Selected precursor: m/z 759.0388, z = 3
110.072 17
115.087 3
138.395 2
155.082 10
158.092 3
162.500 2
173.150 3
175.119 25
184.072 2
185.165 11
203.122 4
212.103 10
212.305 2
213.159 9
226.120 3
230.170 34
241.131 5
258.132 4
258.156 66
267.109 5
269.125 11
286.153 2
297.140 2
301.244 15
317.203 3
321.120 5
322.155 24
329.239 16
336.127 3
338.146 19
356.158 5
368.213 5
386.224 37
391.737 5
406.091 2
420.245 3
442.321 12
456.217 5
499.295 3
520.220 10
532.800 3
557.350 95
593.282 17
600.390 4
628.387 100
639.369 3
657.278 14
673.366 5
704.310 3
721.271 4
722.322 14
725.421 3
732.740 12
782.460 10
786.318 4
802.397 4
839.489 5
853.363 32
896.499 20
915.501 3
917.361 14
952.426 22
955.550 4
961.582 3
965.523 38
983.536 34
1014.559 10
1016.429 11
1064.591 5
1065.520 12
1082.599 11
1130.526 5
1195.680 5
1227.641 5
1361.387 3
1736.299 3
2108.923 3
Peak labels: 175.119 = y1 +R, 322.155 = y2 +M(ox), 721.271 = y5 +HM(ox)D, 329.239 = b1 +(tmt)-V, 442.321 = b2 +L, 557.350 = b3 +D, 628.387 = b4 +A, 782.460 = b6 +PG, 839.489 = b7 +G, 896.499 = b8 +G, 983.536 = b9 +S, 1082.599 = b10 +V, 1195.680 = b11 +L, 158.092 = y1-NH3, 258.156 = y2-CH4SO, 520.220 = y4-CH4SO, 657.278 = y5-CH4SO, 786.318 = y6-CH4SO, 917.361 = y7-CH4SO, 1016.429 = y8-CH4SO, 965.523 = b9-H2O, 1064.591 = b10-H2O, 301.244 = a1, 600.390 = a4, 155.082 = internal PG, 185.165 = internal VL-CO, 212.103 = internal PGG, 213.159 = internal VL, 226.120 = internal APG, 267.109 = internal EH, 269.125 = internal PGGG, 356.158 = internal PGGGS, 110.072 = Imm-H, 230.170 = whole tag
Plausible peptides:
  (tmt)-VLDAPGGGSVLVMEHM(ox)DM(ox)R (fairly confident)
  (tmt)-VLDAPGGGSVLVM(ox)EHMDM(ox)R (doubtful)
Localization is not certain.
PTMs: a TMT 6/10/11-plex tag on the N-terminus, oxidation on M16 and oxidation on M18
Molecular formula: C92[13C]4H160N25[15N]O31S3
Calculated mass: 2274.1010 Da
Intensity explained: 69%
Backbone bonds with an ion: 13 of 18
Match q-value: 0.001
Protein: Ketosamine-3-kinase (FN3KRP, Q9HA64)
Position in protein: 76-94
Protein's organism: Homo sapiens
Measured neutral mass: 2274.095 Da
Order not shown by the fragments: P5-G6, V12-E14, H15-D17

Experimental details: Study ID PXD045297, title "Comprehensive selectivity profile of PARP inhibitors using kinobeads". Organism(s): Homo sapiens. The sample: material: lysate mix of HEK293, K-562, HepG2 cells and placenta; method: kinobeads pull-down, TMT labelled. Digestion protease: trypsin.